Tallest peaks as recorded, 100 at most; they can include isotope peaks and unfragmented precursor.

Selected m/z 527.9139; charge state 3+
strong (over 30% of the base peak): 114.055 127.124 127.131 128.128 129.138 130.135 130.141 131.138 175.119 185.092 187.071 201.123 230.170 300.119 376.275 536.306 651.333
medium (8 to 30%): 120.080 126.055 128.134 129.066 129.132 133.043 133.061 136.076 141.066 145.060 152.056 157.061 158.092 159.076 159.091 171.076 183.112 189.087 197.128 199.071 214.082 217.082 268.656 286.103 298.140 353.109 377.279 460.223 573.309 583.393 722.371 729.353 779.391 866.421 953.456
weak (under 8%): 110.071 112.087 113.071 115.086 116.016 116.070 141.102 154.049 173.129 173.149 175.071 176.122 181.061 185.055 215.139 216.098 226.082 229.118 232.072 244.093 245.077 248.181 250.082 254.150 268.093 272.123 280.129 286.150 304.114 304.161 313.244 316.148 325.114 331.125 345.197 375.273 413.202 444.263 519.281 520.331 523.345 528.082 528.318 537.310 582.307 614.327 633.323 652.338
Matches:
* [+42.0106]-AADISESSGADC[+57.0215]K[+229.1629]	confident, 99%
Chemical formula: C60[13C]4H105N16[15N]O27S
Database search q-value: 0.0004
Protein: Density-regulated protein (DENR, O43583)
Precursor neutral mass: 1580.720 Da
Order not shown by the fragments: S5-E6
Labelled peaks:
* 536.31 = y2
* 376.28 = y1
* 131.14 = tag reporter
* 651.33 = y3
* 130.14 = tag reporter
* 230.17 = tag ion
* 185.09 = b2
* 129.14 = tag reporter
* 127.12 = tag reporter
* 127.13 = tag reporter
* 130.14 = tag reporter
* 114.06 = b1
* 128.13 = tag reporter
* 300.12 = b3
* 128.13 = tag reporter
* 779.39 = y5
* 953.46 = y7
* 129.13 = tag reporter
* 866.42 = y6
* 722.37 = y4
* 286.10 = internal SES-H2O
* 133.04 = Imm-C(cam)
* 377.28 = y1 isotope
* 298.14 = internal DIS-H2O
* 268.66 = y2++
* 537.31 = y2 isotope
* 216.10 = internal SGA
* 304.11 = internal SES
* 331.13 = internal SGAD
* 272.12 = a3
* 652.34 = y3 isotope
* 244.09 = internal GAD
* 633.32 = y3-H2O
* 316.15 = internal DIS
* 413.20 = b4
* 519.28 = y2-NH3

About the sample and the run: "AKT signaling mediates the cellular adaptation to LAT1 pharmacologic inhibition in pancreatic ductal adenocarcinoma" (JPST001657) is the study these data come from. The specimen is from Homo sapiens. Cell lysates digested, labelled with tandem mass tags, phosphopeptides enriched by immobilized metal affinity chromatography (stepwise elution fractions); LC-MS/MS on a Q Exactive with MS2-based TMT quantitation. Sample conditions: strain: MIA PaCa-2; material: cells. Digested with trypsin. MS used: Q Exactive.